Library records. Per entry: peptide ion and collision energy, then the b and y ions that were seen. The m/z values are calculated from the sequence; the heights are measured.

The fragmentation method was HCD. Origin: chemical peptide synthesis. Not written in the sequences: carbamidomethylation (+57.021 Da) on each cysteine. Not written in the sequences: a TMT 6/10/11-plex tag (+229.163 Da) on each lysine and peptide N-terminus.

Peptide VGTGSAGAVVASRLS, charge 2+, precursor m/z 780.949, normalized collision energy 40
- 219.134: 1300 y2
- 329.239: 7001 b1
- 375.235: 1200 y3
- 386.260: 2700 b2
- 462.267: 1100 y4
- 487.308: 1899 b3
- 533.304: 1300 y5
- 544.329: 1100 b4
- 631.361: 2600 b5
- 632.373: 1000 y6
- 671.886: 4699 b13^2
- 702.398: 1300 b6
- 728.428: 700 b14^2
- 731.441: 800 y7
- 759.420: 5297 b7
- 802.478: 2199 y8
- 830.457: 9999 b8
- 859.500: 1500 y9
- 929.525: 6601 b9
- 930.537: 2700 y10
- 1017.569: 1200 y11
- 1028.594: 1700 b10
- 1074.590: 2700 y12
- 1099.631: 1200 b11
- 1175.638: 900 y13
- 1186.663: 500 b12
- 1232.659: 4799 y14

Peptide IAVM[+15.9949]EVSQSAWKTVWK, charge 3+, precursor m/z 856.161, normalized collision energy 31
- 343.254: 5712 b1
- 376.276: 9999 y1
- 414.291: 2856 b2
- 513.360: 2856 b3
- 560.368: 1428 y5^2
- 562.355: 3571 y2
- 653.408: 2142 y6^2
- 661.423: 1428 y3
- 688.926: 1428 y7^2
- 732.442: 1428 y8^2
- 762.471: 2856 y4
- 789.438: 1428 b5
- 796.472: 1428 y9^2
- 839.988: 1428 y10^2
- 888.506: 1428 b6
- 889.522: 2142 y11^2
- 903.005: 2142 b12^2
- 953.529: 1428 b13^2
- 954.043: 1428 y12^2
- 1003.063: 2142 b14^2
- 1027.561: 2142 y13^2
- 1077.095: 714 y14^2
- 1096.103: 714 b15^2
- 1112.614: 2856 y15^2
- 1119.729: 1428 y5

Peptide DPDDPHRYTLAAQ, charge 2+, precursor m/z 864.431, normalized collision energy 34
- 147.076: 800 y1
- 218.114: 300 y2
- 345.197: 7997 b1
- 531.762: 200 b7^2
- 557.277: 2800 b3
- 613.294: 100 b8^2
- 663.817: 300 b9^2
- 672.304: 9999 b4
- 720.359: 600 b10^2
- 755.878: 1200 b11^2
- 769.357: 200 b5
- 791.397: 700 b12^2
- 822.447: 600 y7
- 906.415: 200 b6
- 959.506: 200 y8
- 1056.558: 9599 y9
- 1171.585: 900 y10
- 1383.665: 1999 y12

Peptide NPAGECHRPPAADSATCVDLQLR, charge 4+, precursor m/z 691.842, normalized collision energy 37
- 175.119: 2800 y1
- 288.203: 1000 y2
- 344.213: 4499 b1
- 384.524: 200 b8^3
- 416.262: 1700 y3
- 416.875: 500 b9^3
- 472.905: 1000 b11^3
- 496.584: 800 b12^3
- 498.232: 200 b7^2
- 512.303: 1100 b3
- 529.346: 6098 y4
- 534.926: 3999 b13^3
- 563.937: 2900 b14^3
- 569.324: 1000 b4
- 576.283: 3000 b8^2
- 587.616: 700 b15^3
- 621.299: 800 b16^3
- 644.373: 9999 y5
- 698.367: 1700 b5
- 708.854: 1400 b11^2
- 743.441: 6601 y6
- 801.886: 8700 b13^2
- 845.402: 3798 b14^2
- 858.398: 1300 b6
- 880.920: 2600 b15^2
- 885.452: 300 y16^2
- 903.472: 5297 y7
- 931.444: 1100 b16^2
- 995.457: 300 b7
- 1004.519: 3200 y8
- 1011.460: 400 b17^2
- 1075.556: 500 y9
- 1118.507: 400 b19^2
- 1151.558: 500 b8
- 1162.589: 300 y10

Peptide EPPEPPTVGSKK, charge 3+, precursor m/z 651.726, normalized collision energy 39
- 359.213: 8300 b1
- 367.270: 100 y2^2
- 376.276: 1000 y1
- 410.786: 400 y3^2
- 439.297: 1000 y4^2
- 456.266: 1500 b2
- 488.831: 700 y5^2
- 539.355: 500 y6^2
- 587.882: 2700 y7^2
- 636.408: 9999 y8^2
- 682.361: 3401 b4
- 700.929: 400 y9^2
- 733.534: 200 y2
- 749.456: 1100 y10^2
- 779.414: 100 b5
- 789.451: 200 b11^2
- 797.982: 4199 y11^2
- 820.566: 300 y3
- 877.587: 1200 y4
- 976.656: 300 y5
- 1077.703: 300 y6
- 1174.756: 700 y7
- 1271.809: 500 y8
- 1400.851: 100 y9

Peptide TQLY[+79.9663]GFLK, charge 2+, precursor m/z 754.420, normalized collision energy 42
- 331.218: 6801 b1
- 376.276: 9999 y1
- 459.276: 8598 b2
- 489.360: 4199 y2
- 572.361: 3798 b3
- 636.428: 1500 y3
- 693.450: 3899 y4
- 815.390: 1200 b4
- 872.412: 1200 b5
- 936.479: 1100 y5
- 1019.480: 1200 b6
- 1049.563: 700 y6
- 1132.564: 500 b7

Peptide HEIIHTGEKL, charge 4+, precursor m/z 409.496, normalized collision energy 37
- 132.102: 2300 y1
- 184.118: 3401 b1^2
- 248.639: 2300 b2^2
- 287.171: 2500 b5^3
- 305.182: 1899 b3^2
- 320.854: 500 b6^3
- 339.861: 600 b7^3
- 361.724: 700 b4^2
- 367.229: 8900 b1
- 382.875: 200 b8^3
- 430.253: 1899 b5^2
- 457.269: 800 y6^2
- 480.777: 400 b6^2
- 489.360: 6498 y2
- 496.272: 9999 b2
- 501.961: 100 b9^3
- 509.288: 700 b7^2
- 573.809: 400 b8^2
- 609.356: 8598 b3
- 618.402: 1500 y3
- 675.424: 3100 y4
- 722.440: 5497 b4
- 776.472: 1600 y5
- 913.530: 100 y6

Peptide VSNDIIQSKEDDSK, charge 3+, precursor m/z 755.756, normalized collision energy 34
- 329.239: 4589 b1
- 376.276: 1311 y1
- 416.271: 1147 b2
- 463.308: 9999 y2
- 530.314: 655 b3
- 578.335: 3769 y3
- 590.335: 984 y6^2
- 633.851: 1803 y7^2
- 645.341: 6391 b4
- 693.362: 1311 y4
- 697.880: 1639 y8^2
- 722.432: 1147 b9^2
- 754.422: 1803 y9^2
- 758.425: 2295 b5
- 786.953: 1147 b10^2
- 810.964: 3115 y10^2
- 822.404: 1147 y5
- 844.467: 2951 b11^2
- 868.478: 655 y11^2
- 871.509: 1147 b6
- 901.980: 4426 b12^2
- 925.499: 655 y12^2
- 945.496: 328 b13^2
- 969.015: 2622 y13^2
- 999.567: 492 b7
- 1086.599: 164 b8
- 1266.694: 164 y7